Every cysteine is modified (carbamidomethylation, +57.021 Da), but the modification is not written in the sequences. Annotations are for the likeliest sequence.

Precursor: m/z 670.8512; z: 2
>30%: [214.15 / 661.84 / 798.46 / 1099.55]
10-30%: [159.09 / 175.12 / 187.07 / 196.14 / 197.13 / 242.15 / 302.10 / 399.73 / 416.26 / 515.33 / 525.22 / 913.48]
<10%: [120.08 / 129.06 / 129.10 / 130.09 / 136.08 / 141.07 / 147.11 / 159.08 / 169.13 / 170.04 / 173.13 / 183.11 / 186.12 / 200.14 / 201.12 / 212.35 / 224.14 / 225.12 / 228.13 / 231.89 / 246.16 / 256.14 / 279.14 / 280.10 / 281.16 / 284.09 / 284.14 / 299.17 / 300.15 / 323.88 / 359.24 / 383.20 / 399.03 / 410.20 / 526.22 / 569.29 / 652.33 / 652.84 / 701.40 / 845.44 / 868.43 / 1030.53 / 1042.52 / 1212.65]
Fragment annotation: 175.12 = y1 +R; 246.16 = y2 +A; 359.24 = y3 +L; 416.26 = y4 +G; 515.33 = y5 +V; 701.40 = y6 +W; 798.46 = y7 +P; 399.73 = y7++; 913.48 = y8 +D; 1042.52 = y9 +E; 1099.55 = y10 +G; 1212.65 = y11 +L; 242.15 = b2 +QL; 299.17 = b3 +G; 224.14 = b2-H2O; 225.12 = b2-NH3; 281.16 = b3-H2O; 410.20 = b4-H2O; 525.22 = b5-H2O; 526.22 = b5-NH3; 214.15 = a2; 661.84 = prec-H2O++; 159.08 = internal-GE-CO; 187.07 = internal-GE; 256.14 = internal-PW-CO; 284.09 = internal-GED-H2O; 284.14 = internal-PW; 300.15 = internal-LGE; 302.10 = internal-GED; 159.09 = imm(W)
Rank 1: QLGEDPWVGLAR
Certainty: 99%
Modified residues: none | Molecular formula: C60H93N17O18 | Calculated monoisotopic mass: 1339.6884 Da | Precursor mass error: -0.4 ppm | Matched intensity: 78% | Neutral mass: 1339.688 Da

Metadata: Enzyme: trypsin. Precursors were fragmented using HCD; instrument: Orbitrap Exploris 480.